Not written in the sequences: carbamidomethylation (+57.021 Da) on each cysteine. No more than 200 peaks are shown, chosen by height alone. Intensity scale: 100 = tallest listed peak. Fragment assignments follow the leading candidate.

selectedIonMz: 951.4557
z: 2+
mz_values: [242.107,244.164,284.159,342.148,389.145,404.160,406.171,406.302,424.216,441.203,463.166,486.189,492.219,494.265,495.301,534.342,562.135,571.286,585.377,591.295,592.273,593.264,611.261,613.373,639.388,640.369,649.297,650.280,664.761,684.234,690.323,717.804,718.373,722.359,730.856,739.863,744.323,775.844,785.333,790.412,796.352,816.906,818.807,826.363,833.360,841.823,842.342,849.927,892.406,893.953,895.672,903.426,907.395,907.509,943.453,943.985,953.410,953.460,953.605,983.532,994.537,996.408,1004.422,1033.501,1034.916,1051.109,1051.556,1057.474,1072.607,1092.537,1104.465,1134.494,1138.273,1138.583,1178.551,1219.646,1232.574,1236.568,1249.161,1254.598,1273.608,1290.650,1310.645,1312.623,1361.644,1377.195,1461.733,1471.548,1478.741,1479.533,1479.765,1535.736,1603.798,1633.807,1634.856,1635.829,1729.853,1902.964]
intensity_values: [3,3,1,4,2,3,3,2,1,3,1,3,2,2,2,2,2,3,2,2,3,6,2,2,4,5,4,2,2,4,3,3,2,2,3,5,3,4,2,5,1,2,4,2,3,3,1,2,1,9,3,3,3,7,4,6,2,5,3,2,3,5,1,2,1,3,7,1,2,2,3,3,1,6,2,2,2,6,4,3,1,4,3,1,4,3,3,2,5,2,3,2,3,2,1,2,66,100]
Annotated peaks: y2 244.164 | y3-NH3 284.159 | b5-H2O 406.171 | b7 592.273 | y7 639.388 | b8 649.297 | y17-H2O++ 730.856 | y17++ 739.863 | y19++ 816.906 | b10-H2O 833.360 | y21++ 893.953 | y10 907.509 | y11 994.537 | y12 1051.556 | y13 1138.583 | y14-NH3 1236.568 | y15 1310.645 | y17 1478.741 | y18 1535.736 | y20 1729.853
Sequence: DGPPGPAGN[+0.9840]SGSPGNPGIAGPK
Confidence: fairly confident
Mods: deamidation on N9
Molecular formula: C80H124N24O30
Mass error: +2.8 ppm
Bond coverage: 13 of 21
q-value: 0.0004
Source protein: Collagen alpha-1(III) chain (Col3a1, P08121)
Observed mass: 1900.897 Da

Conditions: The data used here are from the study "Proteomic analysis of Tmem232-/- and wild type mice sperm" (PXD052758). Species: Mus musculus. Sample conditions: material: sperm from caudal epididymis; time: 8 weeks old; multiplexed genotypes: Tmem232 knockout and wild type. Protein cleavage by trypsin. Measurements were performed with timsTOF Pro as the instrument. Fragments with a clear isotope pattern were recalculated as singly charged ions.